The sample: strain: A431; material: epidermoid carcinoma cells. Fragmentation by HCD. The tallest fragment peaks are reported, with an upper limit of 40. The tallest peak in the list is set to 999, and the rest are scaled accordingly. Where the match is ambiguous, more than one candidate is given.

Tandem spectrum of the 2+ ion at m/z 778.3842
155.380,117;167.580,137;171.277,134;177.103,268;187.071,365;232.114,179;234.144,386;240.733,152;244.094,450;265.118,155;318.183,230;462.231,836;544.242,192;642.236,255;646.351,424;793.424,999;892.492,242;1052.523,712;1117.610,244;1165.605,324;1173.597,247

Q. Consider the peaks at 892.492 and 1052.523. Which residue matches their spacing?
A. The peaks are 160.031 apart, matching cysteine (C) with carbamidomethylation with residue mass 160.031.

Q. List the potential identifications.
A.
  GEGFLC[Carbamidomethyl]VFAINNSK (high, 99%)

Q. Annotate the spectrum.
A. 187.071 b2 | 234.144 y2 | 244.094 b3 | 318.183 GFL internal | 462.231 y4 | 646.351 y6 | 793.424 y7 | 892.492 y8 | 1052.523 y9 | 1165.605 y10

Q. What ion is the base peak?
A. It is y7 at m/z 793.424: the last 7 residues (FAINNSK), charge 1+.

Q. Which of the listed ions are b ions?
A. b2 and b3.

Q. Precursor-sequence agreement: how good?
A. We calculate m/z 778.3823, so the error is +2.4 ppm.

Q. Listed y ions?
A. y2, y4, y6, y7, y8, y9 and y10.